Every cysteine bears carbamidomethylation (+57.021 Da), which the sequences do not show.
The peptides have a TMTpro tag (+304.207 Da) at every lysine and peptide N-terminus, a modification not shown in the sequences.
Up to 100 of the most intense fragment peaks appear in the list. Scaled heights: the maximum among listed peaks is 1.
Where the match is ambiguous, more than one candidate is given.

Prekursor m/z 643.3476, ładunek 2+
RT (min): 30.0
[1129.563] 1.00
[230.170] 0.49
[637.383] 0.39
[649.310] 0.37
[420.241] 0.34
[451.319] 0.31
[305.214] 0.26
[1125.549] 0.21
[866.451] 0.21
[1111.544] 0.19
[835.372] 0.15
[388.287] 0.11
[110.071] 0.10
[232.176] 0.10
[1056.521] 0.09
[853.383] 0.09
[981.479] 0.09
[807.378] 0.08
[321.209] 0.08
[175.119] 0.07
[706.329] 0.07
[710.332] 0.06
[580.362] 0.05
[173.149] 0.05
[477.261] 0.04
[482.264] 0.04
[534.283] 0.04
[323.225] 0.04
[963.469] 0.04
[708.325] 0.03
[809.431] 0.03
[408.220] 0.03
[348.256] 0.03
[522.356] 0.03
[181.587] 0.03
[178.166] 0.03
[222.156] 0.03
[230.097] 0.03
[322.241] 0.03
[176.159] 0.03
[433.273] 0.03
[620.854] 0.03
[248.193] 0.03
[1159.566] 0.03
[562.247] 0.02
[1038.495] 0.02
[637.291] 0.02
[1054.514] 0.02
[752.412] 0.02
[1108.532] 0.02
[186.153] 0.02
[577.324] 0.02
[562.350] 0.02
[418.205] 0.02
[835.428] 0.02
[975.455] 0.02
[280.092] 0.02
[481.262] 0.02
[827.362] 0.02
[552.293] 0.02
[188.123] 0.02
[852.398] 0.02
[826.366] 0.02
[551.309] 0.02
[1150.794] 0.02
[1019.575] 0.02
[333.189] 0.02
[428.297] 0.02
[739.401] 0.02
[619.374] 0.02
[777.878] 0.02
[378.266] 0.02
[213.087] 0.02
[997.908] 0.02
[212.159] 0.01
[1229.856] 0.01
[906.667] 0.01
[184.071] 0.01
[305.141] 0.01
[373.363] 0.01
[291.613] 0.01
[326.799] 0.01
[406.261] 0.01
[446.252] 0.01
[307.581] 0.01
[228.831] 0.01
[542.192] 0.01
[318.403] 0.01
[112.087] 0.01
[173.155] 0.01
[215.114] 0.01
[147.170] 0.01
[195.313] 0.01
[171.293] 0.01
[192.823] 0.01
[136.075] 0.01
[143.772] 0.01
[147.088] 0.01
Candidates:
1) N(+0.98)GGDGEK, 0.99
Mods: deamidation on N1; Mass error: -0.0 ppm; Cleavages seen: 6 of 6; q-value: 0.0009; Residues the ladder does not order: none
Fragment matches:
637.383: y3
649.310: b4
420.241: b1
451.319: y1
305.214: whole tag
866.451: y6
835.372: b6
807.378: a6
706.329: b5
580.362: y2
477.261: b2
534.283: b3
809.431: y5
752.412: y4
562.350: y2-H2O
619.374: y3-H2O

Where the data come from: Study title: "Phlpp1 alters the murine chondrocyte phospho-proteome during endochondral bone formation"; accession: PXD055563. The biological material was derived from Mus musculus. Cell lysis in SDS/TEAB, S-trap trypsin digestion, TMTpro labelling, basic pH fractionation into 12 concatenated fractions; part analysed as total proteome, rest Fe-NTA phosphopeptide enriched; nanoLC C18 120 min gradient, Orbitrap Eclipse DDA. Experimental condition: material: chondrocytes; extract: total protein (unenriched); fraction: 01. enzyme=trypsin.